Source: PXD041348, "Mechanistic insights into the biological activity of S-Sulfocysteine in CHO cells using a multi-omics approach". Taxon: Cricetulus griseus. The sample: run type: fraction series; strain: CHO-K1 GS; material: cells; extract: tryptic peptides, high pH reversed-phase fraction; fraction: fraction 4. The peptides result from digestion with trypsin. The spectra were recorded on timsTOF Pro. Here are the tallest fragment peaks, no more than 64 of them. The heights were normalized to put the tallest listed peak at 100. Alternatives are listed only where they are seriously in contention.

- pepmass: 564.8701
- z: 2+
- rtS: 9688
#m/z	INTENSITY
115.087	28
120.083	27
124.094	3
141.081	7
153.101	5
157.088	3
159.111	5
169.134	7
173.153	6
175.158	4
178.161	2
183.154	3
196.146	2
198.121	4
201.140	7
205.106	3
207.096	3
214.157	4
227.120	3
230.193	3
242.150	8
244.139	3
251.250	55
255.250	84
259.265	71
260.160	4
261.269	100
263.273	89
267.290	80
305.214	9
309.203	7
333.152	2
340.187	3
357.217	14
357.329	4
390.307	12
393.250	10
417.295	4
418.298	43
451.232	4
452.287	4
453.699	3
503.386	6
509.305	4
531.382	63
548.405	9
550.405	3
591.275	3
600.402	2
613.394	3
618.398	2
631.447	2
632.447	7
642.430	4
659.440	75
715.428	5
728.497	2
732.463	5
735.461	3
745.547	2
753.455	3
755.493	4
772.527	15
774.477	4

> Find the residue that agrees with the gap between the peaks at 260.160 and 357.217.
Observed difference: 97.057. Matching residue: proline (P). Residue mass: 97.053.

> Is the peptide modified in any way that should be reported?
Yes. The peptide carries the following: a TMTpro tag on the N-terminus.

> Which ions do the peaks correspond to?
242.150 [y2-H2O]; 260.160 [y2]; 305.214 [cleaved tag]; 340.187 [y3-NH3]; 357.217 [y3]; 390.307 [a1]; 418.298 [b1]; 452.287 [y4-H2O]; 503.386 [a2]; 531.382 [b2]; 631.447 [a3]; 659.440 [b3]; 755.493 [b4-NH3]; 772.527 [b4]

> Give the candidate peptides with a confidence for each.
* (+304.21)-IIQLPQI: 90%